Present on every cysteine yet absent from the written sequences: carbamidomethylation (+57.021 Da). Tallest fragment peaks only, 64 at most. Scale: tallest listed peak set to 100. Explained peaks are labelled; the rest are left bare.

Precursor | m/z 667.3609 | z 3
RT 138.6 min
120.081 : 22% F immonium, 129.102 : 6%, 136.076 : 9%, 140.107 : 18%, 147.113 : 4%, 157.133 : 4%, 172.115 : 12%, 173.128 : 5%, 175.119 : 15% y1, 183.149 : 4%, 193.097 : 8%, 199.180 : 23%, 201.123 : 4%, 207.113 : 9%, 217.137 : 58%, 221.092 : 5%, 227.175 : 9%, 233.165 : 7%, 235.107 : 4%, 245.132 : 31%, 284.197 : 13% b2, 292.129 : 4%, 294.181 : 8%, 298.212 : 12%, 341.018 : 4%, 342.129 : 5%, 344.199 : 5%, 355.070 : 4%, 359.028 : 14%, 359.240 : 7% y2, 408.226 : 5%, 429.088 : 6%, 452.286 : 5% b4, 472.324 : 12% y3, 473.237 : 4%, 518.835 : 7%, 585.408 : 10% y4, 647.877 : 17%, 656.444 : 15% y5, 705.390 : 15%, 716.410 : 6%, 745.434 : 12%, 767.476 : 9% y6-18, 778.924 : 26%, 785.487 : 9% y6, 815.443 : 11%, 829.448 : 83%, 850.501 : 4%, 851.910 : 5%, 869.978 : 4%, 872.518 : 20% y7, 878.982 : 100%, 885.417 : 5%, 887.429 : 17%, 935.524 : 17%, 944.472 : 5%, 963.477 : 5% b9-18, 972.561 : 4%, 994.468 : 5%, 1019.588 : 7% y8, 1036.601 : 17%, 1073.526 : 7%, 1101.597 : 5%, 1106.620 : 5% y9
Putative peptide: VK[Propionyl]PAPDETSFSEALLK[Propionyl]R (confidence 0.90)
Modifications: propionylation on K2 and propionylation on K16 | Elemental formula: C90H146N22O29 | Monoisotopic mass: 1999.0626 Da | Error: -0.9 ppm | Share of listed intensity explained: 19% | Bonds covered: 11 of 16 | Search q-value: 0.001 | Source protein: Interleukin enhancer-binding factor 2 (ILF2, Q12905) | Residues: 44-60

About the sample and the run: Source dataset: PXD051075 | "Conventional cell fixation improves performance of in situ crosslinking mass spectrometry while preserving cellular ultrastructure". Species in the dataset: Escherichia coli and Homo sapiens. Sample conditions: strain: A549; material: cells; treatment: 4% formaldehyde fixation; dose: 1 mM labeling reagent; time: 30 min labeling; medium: Ham's F-12K with 10% FBS. The protein sample was treated with trypsin for digestion. How were the spectra acquired? On Orbitrap Eclipse, using HCD.